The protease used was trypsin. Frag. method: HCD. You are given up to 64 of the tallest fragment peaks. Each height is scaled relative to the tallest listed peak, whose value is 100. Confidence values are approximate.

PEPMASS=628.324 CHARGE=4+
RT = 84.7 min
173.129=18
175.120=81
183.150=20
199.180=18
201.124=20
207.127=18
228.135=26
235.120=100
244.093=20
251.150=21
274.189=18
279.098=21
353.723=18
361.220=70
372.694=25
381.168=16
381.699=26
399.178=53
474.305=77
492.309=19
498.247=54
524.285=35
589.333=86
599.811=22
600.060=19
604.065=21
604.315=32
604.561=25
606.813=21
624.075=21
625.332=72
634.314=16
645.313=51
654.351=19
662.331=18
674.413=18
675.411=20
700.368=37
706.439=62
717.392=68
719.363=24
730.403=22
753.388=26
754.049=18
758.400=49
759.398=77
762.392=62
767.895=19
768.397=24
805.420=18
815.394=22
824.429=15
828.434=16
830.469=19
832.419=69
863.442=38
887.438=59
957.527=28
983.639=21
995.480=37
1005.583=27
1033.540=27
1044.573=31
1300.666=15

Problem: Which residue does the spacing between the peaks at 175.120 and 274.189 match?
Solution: Difference 99.069, in line with valine (V) (residue mass 99.068).

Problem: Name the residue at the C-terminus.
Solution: R = arginine.

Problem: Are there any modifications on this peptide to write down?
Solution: Negative.

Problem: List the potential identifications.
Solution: PHSLDGLRPDEFLGLTHTYSVR, confident

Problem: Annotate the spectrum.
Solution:
* 235.120 = b(2)
* 175.120 = y(1)
* 759.398 = y(20)+++
* 625.332 = y(5)
* 361.220 = y(3)
* 762.392 = y(6)
* 863.442 = y(7)
* 524.285 = y(4)
* 604.315 = y(21)++++ isotope
* 1033.540 = y(9)
* 381.699 = y(6)++
* 372.694 = y(6)-H2O++
* 604.561 = y(21)++++ 2nd isotope
* 768.397 = b(14)++ isotope
* 604.065 = y(21)++++
* 624.075 = precursor-NH3++++
* 767.895 = b(14)++
* 654.351 = y(17)+++
* 207.127 = a(2)
* 274.189 = y(2)
* 824.429 = b(15)++